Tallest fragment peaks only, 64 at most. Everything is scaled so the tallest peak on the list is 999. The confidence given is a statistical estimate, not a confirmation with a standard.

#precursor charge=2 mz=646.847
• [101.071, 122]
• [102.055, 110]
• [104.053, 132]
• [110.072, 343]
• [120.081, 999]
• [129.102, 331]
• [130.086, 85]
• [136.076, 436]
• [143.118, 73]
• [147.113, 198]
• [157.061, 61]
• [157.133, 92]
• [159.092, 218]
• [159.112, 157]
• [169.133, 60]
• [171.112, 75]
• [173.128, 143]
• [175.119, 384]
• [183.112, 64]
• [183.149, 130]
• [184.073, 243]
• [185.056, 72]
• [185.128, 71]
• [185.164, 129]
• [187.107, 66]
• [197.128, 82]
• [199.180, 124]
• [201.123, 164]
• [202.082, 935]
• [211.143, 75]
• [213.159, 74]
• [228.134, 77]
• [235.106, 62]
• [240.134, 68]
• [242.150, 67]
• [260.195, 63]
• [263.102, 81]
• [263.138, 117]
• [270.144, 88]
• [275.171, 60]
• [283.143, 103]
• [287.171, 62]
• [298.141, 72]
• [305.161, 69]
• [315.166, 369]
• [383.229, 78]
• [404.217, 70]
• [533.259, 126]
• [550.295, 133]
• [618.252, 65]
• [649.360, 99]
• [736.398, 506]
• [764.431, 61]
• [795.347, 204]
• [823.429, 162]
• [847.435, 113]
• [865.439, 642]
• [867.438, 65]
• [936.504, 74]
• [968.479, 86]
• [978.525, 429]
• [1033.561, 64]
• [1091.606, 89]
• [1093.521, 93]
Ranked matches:
1) SNLLESVEVFR [99%]
PTMs: none
Calculated mass: 1291.6772 Da
Intensity explained: 52%
Bonds covered: 7 of 10
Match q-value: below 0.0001
Neutral mass: 1291.679 Da
Order not fixed by the main ion series: S1-N2, E8-F10
Fragment matches: 102.055 immonium E, 120.081 immonium F, 159.112 int(SV-CO), 175.119 y1, 184.073 b2-H2O, 185.056 b2-NH3, 187.107 int(SV), 202.082 b2, 228.134 int(NL), 287.171 a3, 298.141 b3-NH3, 305.161 y2-NH3, 315.166 b3, 550.295 y4, 649.360 y5, 736.398 y6, 847.435 y7-H2O, 865.439 y7, 978.525 y8, 1091.606 y9

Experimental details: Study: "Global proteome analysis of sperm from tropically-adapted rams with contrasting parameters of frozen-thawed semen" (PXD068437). In terms of species, the sample is from Ovis aries. The sample: strain: hair sheep. Proteins were subjected to digestion with trypsin. What were the spectra measured on? Q Exactive Plus.